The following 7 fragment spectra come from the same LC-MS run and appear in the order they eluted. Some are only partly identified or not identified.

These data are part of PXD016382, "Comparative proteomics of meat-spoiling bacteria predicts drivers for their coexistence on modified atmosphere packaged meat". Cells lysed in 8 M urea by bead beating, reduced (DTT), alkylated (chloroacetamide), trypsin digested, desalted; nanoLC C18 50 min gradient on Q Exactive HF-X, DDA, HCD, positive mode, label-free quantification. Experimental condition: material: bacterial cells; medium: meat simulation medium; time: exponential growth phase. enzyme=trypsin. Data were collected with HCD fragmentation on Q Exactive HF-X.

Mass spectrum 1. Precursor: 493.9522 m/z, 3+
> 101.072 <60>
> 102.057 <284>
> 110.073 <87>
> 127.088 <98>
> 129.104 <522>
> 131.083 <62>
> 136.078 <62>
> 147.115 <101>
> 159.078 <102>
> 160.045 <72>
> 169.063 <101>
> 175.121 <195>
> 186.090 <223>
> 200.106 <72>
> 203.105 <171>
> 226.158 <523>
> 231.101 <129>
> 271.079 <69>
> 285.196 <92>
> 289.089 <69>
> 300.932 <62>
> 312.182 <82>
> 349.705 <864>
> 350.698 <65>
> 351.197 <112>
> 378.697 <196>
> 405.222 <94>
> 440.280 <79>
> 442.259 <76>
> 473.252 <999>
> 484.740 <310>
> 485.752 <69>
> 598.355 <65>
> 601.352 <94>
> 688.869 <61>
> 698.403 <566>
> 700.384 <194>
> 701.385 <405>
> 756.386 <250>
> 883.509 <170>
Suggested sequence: GQVLAQP[Oxidation]GSIKTHK
Match confidence: 0.35
Alternatives: none
What each peak is: y1 (147.115), y8 (883.509), y8^2 (442.259), y11^2 (598.355), b2 (186.090), y1-H2O (129.104), b2-NH3 (169.063), imm(Q) (101.072), imm(H) (110.073)

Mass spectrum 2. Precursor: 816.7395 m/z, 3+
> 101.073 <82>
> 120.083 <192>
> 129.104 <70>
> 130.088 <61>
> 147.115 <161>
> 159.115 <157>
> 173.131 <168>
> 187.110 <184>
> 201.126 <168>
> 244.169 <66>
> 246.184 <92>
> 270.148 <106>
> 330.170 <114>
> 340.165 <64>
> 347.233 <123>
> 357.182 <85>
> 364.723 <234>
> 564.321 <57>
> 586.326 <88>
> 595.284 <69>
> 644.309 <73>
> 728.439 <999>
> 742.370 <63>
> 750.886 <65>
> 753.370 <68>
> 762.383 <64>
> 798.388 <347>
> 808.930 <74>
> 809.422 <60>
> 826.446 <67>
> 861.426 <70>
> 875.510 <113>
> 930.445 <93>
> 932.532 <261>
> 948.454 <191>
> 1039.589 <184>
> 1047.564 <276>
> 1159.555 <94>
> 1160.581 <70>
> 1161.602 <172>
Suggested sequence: VSTSFTHTSPNQNN[Deamidated]GFPGNLTVK
Match confidence: 0.98
Alternatives: none
Residues whose order the peaks leave open: V1-S2, T3-T8, P10-N11, P17-L20
What each peak is: y1 (147.115), y2 (246.184), y3 (347.233), y7 (728.439), y7^2 (364.723), y8 (875.510), y9 (932.532), y10 (1047.564), y11 (1161.602), y14^2 (750.886), b2 (187.110), b8 (861.426), b9 (948.454), b11 (1159.555), b12^2 (644.309), y1-H2O (129.104), y1-NH3 (130.088), y14-NH3^2 (742.370), b3-H2O (270.148), b4-H2O (357.182), b9-H2O (930.445), a2 (159.115), TV-CO internal (173.131), TV internal (201.126), THT internal (340.165), imm(Q) (101.073), imm(F) (120.083)

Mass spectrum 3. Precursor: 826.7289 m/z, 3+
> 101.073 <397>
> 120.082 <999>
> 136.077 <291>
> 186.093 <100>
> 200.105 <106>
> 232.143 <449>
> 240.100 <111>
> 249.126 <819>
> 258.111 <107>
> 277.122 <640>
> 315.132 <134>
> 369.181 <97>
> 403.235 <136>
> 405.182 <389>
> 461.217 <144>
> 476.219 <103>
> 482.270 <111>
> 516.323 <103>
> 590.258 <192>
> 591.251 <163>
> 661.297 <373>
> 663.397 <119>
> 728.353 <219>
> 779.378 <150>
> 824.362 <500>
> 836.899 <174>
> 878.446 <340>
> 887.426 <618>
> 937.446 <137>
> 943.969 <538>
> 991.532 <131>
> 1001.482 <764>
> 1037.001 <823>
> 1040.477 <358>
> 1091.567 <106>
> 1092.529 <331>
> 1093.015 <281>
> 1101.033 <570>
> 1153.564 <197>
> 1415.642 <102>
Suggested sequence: FEQADITTRPMSYLYAENDGR via the M+1 peak
Match confidence: 0.99
Alternatives: none
Residues whose order the peaks leave open: F1-E2, T8-R9, P10-Y13, N18-D19, G20-R21
What each peak is: y2 (232.143), y4 (461.217), y5 (590.258), y6 (661.297), y7 (824.362), y8 (937.446), y12 (1415.642), y14^2 (836.899), y15^2 (887.426), y16^2 (943.969), y17^2 (1001.482), y18^2 (1037.001), y19^2 (1101.033), b2 (277.122), b3 (405.182), b4 (476.219), b5 (591.251), a2 (249.126), QA internal (200.105), EQ-H2O internal (240.100), EQ internal (258.111), QAD internal (315.132), imm(Q) (101.073), imm(F) (120.082), imm(Y) (136.077)

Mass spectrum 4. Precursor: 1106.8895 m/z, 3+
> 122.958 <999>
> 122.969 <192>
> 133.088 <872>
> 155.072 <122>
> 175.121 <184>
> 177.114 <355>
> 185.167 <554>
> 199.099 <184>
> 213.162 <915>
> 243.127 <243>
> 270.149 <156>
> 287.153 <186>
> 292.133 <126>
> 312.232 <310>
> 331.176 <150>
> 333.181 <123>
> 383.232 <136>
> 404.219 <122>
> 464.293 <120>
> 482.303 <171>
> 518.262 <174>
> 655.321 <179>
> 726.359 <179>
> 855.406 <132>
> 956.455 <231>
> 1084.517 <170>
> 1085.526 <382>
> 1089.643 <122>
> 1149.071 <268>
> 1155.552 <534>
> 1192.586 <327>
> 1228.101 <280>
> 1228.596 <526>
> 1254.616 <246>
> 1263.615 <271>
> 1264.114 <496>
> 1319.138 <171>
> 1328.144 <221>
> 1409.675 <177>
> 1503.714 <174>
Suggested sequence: VIVSTYQ[Deamidated]AASGAGQTAWEELVAQTEAHNAGEK via the M+1 peak
Match confidence: 0.45
Alternatives: VIVSTYQAASGAGQTAWEELVAQTEAHNAGEK via the M+2 peak 0.25; VIVSTYQAASGAGQ[Deamidated]TAWEELVAQTEAHNAGEK via the M+1 peak 0.20
What each peak is under the best match: y3 (333.181), y4 (404.219), y5 (518.262), y6 (655.321), y7 (726.359), y8 (855.406), y9 (956.455), y10 (1084.517), y11 (1155.552), y12 (1254.616), y23^2 (1192.586), y24^2 (1228.101), y25^2 (1263.615), y26^2 (1328.144), y27^2 (1409.675), y29^2 (1503.714), b2 (213.162), b3 (312.232), y26-H2O^2 (1319.138), b5-H2O (482.303), a2 (185.167), y10 iso1 (1085.526), y24^2 iso1 (1228.596), y25^2 iso1 (1264.114)

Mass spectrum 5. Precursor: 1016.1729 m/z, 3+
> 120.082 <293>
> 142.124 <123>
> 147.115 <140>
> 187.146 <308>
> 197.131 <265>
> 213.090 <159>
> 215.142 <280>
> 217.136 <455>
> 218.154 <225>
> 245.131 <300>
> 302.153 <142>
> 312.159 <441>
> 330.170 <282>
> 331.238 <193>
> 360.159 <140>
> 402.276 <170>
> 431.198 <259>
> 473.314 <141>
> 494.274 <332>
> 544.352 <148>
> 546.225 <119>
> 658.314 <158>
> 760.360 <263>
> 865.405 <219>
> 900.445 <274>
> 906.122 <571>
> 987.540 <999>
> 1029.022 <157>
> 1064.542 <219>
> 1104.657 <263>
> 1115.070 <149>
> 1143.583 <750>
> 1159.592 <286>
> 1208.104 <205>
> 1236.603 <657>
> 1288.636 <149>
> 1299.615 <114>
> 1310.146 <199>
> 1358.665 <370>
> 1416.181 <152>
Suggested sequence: LTDPFGEGTATRPWDIEGDPNTMAAALAK via the M+1 peak
Match confidence: 0.99
Alternatives: none
Residues whose order the peaks leave open: L1-T2, T11-R12, P13-I16, G18-D19, P20-M23
What each peak is: y1 (147.115), y2 (218.154), y3 (331.238), y4 (402.276), y5 (473.314), y6 (544.352), y10 (987.540), y10^2 (494.274), y12 (1159.592), y13 (1288.636), y17^2 (900.445), y19^2 (1029.022), y20^2 (1064.542), y21^2 (1115.070), y22^2 (1143.583), y23^2 (1208.104), y24^2 (1236.603), y25^2 (1310.146), y26^2 (1358.665), y26^3 (906.122), y27^2 (1416.181), b2 (215.142), b3 (330.170), b7 (760.360), b2-H2O (197.131), b3-H2O (312.159), a2 (187.146), DP internal (213.090), PF-CO internal (217.136), PF internal (245.131), PFG internal (302.153), DPF internal (360.159), PFGE internal (431.198), imm(F) (120.082)

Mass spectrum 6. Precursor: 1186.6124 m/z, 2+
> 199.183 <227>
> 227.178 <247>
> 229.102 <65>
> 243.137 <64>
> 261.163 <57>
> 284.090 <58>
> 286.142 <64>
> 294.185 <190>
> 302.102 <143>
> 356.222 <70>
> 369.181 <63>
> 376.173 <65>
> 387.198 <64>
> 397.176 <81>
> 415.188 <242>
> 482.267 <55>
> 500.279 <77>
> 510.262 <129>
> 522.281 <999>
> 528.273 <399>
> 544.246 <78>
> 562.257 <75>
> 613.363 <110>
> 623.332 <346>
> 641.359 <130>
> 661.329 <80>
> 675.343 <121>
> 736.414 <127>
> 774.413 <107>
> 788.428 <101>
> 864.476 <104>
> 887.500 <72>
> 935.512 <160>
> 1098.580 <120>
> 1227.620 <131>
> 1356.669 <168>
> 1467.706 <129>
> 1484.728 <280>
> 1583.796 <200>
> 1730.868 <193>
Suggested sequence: ILEGDIFVQEEYAQLTPMFK via the M+1 peak
Match confidence: 0.99
Alternatives: none
Residues whose order the peaks leave open: G4-D5, P17-M18, F19-K20
What each peak is: y2 (294.185), y4 (522.281), y5 (623.332), y6 (736.414), y7 (864.476), y8 (935.512), y9 (1098.580), y10 (1227.620), y11 (1356.669), y12 (1484.728), y13 (1583.796), y14 (1730.868), b2 (227.178), b3 (356.222), b5 (528.273), b6 (641.359), b7 (788.428), b8 (887.500), y12-NH3 (1467.706), b5-H2O (510.262), a2 (199.183), a5 (500.279), a6 (613.363), PM internal (229.102), LE internal (243.137), IF internal (261.163), EGD-H2O internal (284.090), GDI internal (286.142), EGD internal (302.102), PMF internal (376.173), LEGD internal (415.188)

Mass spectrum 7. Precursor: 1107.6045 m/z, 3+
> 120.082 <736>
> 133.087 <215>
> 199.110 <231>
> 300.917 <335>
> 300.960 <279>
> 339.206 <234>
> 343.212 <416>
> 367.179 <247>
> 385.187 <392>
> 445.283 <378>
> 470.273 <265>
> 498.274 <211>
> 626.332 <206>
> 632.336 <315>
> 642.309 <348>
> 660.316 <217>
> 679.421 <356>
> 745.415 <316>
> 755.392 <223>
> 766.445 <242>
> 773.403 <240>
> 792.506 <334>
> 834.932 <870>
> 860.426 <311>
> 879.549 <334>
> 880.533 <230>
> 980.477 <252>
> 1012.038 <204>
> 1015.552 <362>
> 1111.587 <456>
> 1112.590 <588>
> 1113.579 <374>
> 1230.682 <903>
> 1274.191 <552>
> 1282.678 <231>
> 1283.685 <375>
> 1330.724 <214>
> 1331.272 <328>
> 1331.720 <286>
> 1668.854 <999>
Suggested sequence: GAFPTWLSPLQVQIIPVNLGAHGEYADGIQK via the M+1 peak
Match confidence: 0.60
Alternatives: none
What each peak is: y4 (445.283), y9 (980.477), y16 (1668.854), y16^2 (834.932), y19^2 (1012.038), y23^2 (1230.682), y24^2 (1274.191), y25^2 (1330.724), y28^3 (1015.552), b6 (660.316), b7 (773.403), b8 (860.426), b6-H2O (642.309), b7-H2O (755.392), PT internal (199.110), PLQ internal (339.206), PTW-H2O internal (367.179), PTW internal (385.187), PTWL internal (498.274), PLQVQI internal (679.421), imm(F) (120.082)